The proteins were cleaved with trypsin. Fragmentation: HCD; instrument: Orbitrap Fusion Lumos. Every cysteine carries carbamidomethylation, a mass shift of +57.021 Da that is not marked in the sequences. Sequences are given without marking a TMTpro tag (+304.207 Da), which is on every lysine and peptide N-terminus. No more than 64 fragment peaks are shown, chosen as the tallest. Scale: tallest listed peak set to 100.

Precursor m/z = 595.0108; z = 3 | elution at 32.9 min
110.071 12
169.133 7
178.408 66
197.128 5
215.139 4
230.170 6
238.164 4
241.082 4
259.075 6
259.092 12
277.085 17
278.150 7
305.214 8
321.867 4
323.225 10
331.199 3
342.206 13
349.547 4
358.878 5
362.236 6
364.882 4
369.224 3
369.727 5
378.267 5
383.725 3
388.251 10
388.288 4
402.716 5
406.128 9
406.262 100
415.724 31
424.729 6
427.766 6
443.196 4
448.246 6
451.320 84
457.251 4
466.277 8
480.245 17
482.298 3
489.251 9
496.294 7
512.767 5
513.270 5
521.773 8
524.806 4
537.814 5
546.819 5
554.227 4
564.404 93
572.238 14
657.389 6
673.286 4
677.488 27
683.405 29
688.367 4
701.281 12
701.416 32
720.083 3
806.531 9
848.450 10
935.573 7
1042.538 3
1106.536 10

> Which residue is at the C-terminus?
The residue is lysine (K).

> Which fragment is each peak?
451.32 -> y1; 564.40 -> y2; 677.49 -> y3; 806.53 -> y4; 935.57 -> y5; 406.26 -> b1; 701.42 -> b4; 848.45 -> b5; 1106.54 -> b7; 683.41 -> b4-H2O; 1042.54 -> b7-CH4SO; 378.27 -> a1; 241.08 -> internal EE-H2O; 259.08 -> internal M[Oxidation]E-H2O; 259.09 -> internal EE; 277.09 -> internal M[Oxidation]E; 406.13 -> internal M[Oxidation]EE; 443.20 -> internal PPTM[Oxidation]; 572.24 -> internal PPTM[Oxidation]E; 701.28 -> internal PPTM[Oxidation]EE; 305.21 -> intact tag

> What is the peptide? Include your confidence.
TPPTM[Oxidation]EEILK
Confidence: very high

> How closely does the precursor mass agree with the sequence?
Using the theoretical m/z of 595.0104, one obtains an error of +0.6 ppm.

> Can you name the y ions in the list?
y1, y2, y3, y4 and y5.

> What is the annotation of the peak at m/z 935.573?
mz=935.573; ion=y5; description=the last 5 residues (EEILK), charge 1+